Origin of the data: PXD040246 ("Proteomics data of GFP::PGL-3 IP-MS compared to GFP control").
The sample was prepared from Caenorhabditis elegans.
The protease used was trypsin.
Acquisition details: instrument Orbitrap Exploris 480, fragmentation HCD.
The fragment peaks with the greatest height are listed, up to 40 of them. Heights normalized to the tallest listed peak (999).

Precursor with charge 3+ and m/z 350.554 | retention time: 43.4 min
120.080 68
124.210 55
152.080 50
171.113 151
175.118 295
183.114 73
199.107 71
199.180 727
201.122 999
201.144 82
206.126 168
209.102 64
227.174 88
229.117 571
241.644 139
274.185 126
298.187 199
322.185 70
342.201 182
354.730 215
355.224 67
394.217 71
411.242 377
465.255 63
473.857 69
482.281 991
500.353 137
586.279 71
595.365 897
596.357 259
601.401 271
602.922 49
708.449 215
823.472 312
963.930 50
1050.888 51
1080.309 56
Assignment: LIDLLAHVR (confidence 0.99)
Modifications: none | Formula: C48H84N14O12 | Theoretical neutral mass: 1048.6393 Da | Explained intensity: 81% | Bonds covered: 7 of 8 | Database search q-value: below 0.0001 | Taxon: Caenorhabditis elegans | Neutral mass: 1048.640 Da | Order taken from the database: none
Fragment annotation:
mz,ion
175.118,y1
274.185,y2
411.242,y3
206.126,y3++
482.281,y4
241.644,y4++
595.365,y5
298.187,y5++
708.449,y6
354.730,y6++
823.472,y7
227.174,b2
342.201,b3
394.217,y3-NH3
465.255,y4-NH3
199.180,a2
201.122,ID-CO internal
209.102,AH internal
229.117,ID internal
322.185,LAH internal